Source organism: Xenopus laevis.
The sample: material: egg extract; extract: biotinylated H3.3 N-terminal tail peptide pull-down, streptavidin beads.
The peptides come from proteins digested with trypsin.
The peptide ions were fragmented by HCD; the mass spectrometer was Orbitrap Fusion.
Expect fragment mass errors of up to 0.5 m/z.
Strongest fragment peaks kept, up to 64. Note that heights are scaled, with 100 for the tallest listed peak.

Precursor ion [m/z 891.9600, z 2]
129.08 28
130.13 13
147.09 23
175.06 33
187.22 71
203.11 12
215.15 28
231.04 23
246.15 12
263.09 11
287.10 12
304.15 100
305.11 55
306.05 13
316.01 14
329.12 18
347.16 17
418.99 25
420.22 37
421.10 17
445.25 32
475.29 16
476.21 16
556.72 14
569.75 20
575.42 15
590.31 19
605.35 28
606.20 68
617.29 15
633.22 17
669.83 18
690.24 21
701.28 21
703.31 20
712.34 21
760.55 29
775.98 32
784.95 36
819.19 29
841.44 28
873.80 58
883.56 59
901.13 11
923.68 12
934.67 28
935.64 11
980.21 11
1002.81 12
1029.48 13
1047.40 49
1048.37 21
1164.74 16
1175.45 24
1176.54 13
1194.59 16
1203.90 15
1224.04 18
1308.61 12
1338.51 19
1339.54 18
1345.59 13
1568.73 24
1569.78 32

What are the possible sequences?
TITEYKLNDDDKTVK [99%]

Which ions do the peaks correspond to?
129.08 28 y(1)-18
130.13 13 unassigned
147.09 23 y(1)
175.06 33 unassigned
187.22 71 a(2)
203.11 12 unassigned
215.15 28 b(2)
231.04 23 unassigned
246.15 12 y(2)
263.09 11 unassigned
287.10 12 unassigned
304.15 100 unassigned
305.11 55 unassigned
306.05 13 unassigned
316.01 14 unassigned
329.12 18 y(3)-18
347.16 17 y(3)
418.99 25 unassigned
420.22 37 unassigned
421.10 17 unassigned
445.25 32 b(4)
475.29 16 y(4)
476.21 16 unassigned
556.72 14 unassigned
569.75 20 unassigned
575.42 15 unassigned
590.31 19 y(5) or b(5)-18
605.35 28 unassigned
606.20 68 unassigned
617.29 15 unassigned
633.22 17 unassigned
669.83 18 y(11)^2
690.24 21 unassigned
701.28 21 unassigned
703.31 20 unassigned
712.34 21 unassigned
760.55 29 unassigned
775.98 32 y(13)-18^2
784.95 36 y(13)^2
819.19 29 unassigned
841.44 28 y(14)^2
873.80 58 unassigned
883.56 59 unassigned
901.13 11 unassigned
923.68 12 unassigned
934.67 28 unassigned
935.64 11 unassigned
980.21 11 unassigned
1002.81 12 unassigned
1029.48 13 y(9)-18
1047.40 49 y(9)
1048.37 21 y(9) isotope
1164.74 16 unassigned
1175.45 24 b(10)-18 or y(10)
1176.54 13 unassigned
1194.59 16 unassigned
1203.90 15 unassigned
1224.04 18 unassigned
1308.61 12 b(11)
1338.51 19 unassigned
1339.54 18 unassigned
1345.59 13 unassigned
1568.73 24 y(13)
1569.78 32 unassigned